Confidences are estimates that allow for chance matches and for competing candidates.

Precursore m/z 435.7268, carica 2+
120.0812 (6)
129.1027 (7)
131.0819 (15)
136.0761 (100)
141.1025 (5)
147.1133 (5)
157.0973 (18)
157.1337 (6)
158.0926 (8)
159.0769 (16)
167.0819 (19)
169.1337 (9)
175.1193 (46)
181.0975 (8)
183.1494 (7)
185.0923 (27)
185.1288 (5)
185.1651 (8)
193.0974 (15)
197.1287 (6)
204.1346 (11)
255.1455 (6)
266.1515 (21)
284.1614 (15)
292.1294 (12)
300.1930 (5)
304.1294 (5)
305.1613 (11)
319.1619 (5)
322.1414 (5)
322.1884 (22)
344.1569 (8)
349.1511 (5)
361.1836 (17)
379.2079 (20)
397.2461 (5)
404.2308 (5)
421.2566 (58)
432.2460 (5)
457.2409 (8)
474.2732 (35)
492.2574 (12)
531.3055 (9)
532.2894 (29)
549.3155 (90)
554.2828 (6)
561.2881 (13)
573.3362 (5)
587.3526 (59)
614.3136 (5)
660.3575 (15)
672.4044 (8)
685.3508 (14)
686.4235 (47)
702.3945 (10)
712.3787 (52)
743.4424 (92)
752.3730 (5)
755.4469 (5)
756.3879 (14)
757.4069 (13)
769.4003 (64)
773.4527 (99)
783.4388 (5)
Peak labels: 136.0761 imm(Y), 549.3155 y4, 769.4003 y6, 421.2566 y3, 712.3787 y5, 175.1193 y1, 532.2894 y4-NH3, 322.1884 y2, 159.0769 b2, 131.0819 a2, 292.1294 int YQ, 305.1613 y2-NH3, 531.3055 y4-H2O, 158.0926 y1-NH3, 120.0812 imm(F), 752.3730 y6-NH3, 349.1511 int GYQ, 304.1294 b3-H2O, 322.1414 b3, 404.2308 y3-NH3
Leading candidate: TGYQVFR [0.99]
Mods: none | Elemental formula: C40H59N11O11 | Theoretical neutral mass: 869.4396 Da | Precursor error: -0.6 ppm | Intensity explained: 44% | Backbone bonds with an ion: 6 of 6 | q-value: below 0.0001 | Neutral mass: 869.439 Da

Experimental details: organism=Moorella thermoacetica ATCC 39073. Conditions of this sample: strain: ATCC 39073. Proteins were subjected to digestion with trypsin. Acquired on Orbitrap Fusion Lumos with HCD.